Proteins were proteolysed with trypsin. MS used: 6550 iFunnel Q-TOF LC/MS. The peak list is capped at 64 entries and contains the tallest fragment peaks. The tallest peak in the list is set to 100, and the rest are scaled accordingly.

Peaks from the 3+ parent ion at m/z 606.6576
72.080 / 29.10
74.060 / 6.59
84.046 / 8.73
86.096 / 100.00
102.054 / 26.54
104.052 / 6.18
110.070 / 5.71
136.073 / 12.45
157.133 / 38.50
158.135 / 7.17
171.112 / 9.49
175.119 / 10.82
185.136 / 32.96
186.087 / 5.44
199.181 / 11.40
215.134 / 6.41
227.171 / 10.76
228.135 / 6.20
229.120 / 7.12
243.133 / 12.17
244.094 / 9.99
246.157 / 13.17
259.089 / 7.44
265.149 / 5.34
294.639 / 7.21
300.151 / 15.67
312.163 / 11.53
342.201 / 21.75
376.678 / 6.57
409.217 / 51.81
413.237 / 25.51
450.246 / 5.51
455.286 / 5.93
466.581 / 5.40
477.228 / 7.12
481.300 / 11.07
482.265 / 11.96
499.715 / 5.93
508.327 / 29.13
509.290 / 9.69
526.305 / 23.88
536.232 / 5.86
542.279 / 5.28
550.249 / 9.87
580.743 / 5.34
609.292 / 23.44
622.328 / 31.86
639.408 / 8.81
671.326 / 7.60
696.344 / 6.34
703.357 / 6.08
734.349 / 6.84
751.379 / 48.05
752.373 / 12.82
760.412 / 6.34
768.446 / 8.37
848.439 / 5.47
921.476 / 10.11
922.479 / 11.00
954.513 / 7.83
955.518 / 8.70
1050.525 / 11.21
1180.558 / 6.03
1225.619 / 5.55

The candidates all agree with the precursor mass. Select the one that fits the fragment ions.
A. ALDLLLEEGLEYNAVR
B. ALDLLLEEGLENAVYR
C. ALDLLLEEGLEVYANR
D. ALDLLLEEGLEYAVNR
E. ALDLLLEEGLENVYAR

Candidate E. Compare the matched b and y ions: 11 for A, 11 for B, 11 for C, 11 for D and 13 for E.

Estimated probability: 99%
Fragment ions: Imm-V at 72.080, Imm-E-H2O at 84.046, Imm-L/I at 86.096, Imm-E at 102.054, Imm-Y at 136.073, a2 at 157.133, a2 isotope at 158.135, internal GL at 171.112, y1 at 175.119, internal LD at 229.120, internal LE at 243.133, internal EN at 244.094, y2 at 246.157, b3 at 300.151, internal LDL at 342.201, y3 at 409.217, b4 at 413.237, internal LDLL at 455.286, y5 at 622.328, b6 at 639.408, y12^2 at 703.357, y6-NH3 at 734.349, y6 at 751.379, b7 at 768.446, y8 at 921.476, y8 isotope at 922.479, b9 at 954.513, b9 isotope at 955.518, y9 at 1050.525